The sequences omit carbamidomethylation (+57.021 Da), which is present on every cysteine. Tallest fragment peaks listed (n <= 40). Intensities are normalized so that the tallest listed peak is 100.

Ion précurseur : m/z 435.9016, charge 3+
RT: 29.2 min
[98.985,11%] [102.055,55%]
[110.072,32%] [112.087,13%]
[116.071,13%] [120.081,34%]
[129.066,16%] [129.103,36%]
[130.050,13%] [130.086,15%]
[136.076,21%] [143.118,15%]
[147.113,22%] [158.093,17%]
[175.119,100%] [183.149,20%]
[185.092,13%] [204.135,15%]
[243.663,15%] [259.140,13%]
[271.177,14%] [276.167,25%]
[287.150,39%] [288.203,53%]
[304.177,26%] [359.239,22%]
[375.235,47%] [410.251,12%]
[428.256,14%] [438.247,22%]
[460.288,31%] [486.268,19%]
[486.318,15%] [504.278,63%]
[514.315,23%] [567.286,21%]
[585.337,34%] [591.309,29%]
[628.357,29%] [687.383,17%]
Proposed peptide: FRPLNSSEVTR
Conf.: 0.99
Modified residues: none
Elemental formula: C56H92N18O18
Monoisotopic mass: 1304.6837 Da
Precursor error: -0.6 ppm
Protein: Kinesin-like protein (LOC127361604, A0A8C4HC18)
Measured neutral mass: 1304.683 Da
Assigned peaks:
175.119 → y1+
276.167 → y2+
375.235 → y3+
504.278 → y4+
591.309 → y5+
304.177 → b2+
514.315 → b4+
628.357 → b5+
158.093 → y1-NH3+
259.140 → y2-NH3+
486.268 → y4-H2O+
287.150 → b2-NH3+
486.318 → a4+
102.055 → imm(E)
112.087 → imm(R-NH3)
120.081 → imm(F)

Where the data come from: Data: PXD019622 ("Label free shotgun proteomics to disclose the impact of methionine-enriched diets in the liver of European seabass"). Derived from Dicentrarchus labrax. Sample conditions: material: liver; time: 85 days of feeding. The digest was prepared with trypsin. Data were collected on Q Exactive.